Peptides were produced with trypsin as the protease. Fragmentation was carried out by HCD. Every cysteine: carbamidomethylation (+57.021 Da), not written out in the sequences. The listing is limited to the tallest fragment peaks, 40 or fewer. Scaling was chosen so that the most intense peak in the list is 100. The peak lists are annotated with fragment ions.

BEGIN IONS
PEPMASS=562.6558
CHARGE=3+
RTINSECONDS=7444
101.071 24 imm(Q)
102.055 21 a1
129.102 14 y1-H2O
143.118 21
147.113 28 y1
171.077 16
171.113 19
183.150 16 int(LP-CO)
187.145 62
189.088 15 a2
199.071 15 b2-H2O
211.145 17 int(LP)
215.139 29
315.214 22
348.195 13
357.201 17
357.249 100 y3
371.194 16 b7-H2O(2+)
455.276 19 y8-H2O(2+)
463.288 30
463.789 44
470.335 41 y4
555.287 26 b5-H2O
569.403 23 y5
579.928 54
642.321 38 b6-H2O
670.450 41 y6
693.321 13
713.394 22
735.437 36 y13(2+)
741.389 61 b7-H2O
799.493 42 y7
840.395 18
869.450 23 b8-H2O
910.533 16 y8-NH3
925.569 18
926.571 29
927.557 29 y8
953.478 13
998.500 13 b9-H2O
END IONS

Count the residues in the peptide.
A total of 15 residues.

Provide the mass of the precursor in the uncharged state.
1684.946 Da, obtained as 3 × (m/z − 1.00728).

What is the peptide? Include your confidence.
{"ESSIRSVQETVLPIK": 0.99}

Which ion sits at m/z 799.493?
What appears at m/z 799.493 is y7, namely the last 7 residues (ETVLPIK), charge 1+.

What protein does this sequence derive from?
Methyl-CpG-binding protein 2 (MECP2, P51608), residues 290 to 304.

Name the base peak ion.
The m/z 357.249 peak is y3, meaning the last 3 residues (PIK), charge 1+.